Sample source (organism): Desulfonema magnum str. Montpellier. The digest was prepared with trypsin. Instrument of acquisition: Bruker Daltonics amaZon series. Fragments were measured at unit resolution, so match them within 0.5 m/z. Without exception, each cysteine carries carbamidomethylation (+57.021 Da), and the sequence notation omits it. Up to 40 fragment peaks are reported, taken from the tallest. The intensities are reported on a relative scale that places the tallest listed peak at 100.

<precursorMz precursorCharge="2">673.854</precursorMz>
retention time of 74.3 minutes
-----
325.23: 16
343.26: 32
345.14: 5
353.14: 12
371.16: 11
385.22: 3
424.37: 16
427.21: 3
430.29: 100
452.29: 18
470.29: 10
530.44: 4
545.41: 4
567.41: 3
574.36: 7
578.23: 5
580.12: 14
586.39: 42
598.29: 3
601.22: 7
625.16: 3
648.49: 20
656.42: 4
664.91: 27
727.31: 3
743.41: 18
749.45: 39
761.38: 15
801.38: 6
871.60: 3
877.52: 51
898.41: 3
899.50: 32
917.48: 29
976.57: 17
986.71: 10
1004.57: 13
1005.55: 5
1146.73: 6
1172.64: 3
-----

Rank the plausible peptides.
EAGLVQYGVSPAR
Match confidence: 99%

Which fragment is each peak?
| m/z | ion |
|---|---|
| 325.23 | y3-H2O |
| 343.26 | y3 |
| 353.14 | b4-H2O |
| 371.16 | b4 |
| 430.29 | y4 |
| 452.29 | b5-H2O |
| 470.29 | b5 |
| 545.41 | y10^2+ |
| 586.39 | y6 |
| 598.29 | b6 |
| 664.91 | parent-H2O^2+ |
| 743.41 | b7-H2O |
| 749.45 | y7 |
| 761.38 | b7 |
| 801.38 | b8-NH3 |
| 877.52 | y8 |
| 899.50 | b9-H2O |
| 917.48 | b9 |
| 976.57 | y9 |
| 1004.57 | b10 |
| 1005.55 | b10 isotope |
| 1146.73 | y11 |
| 1172.64 | b12 |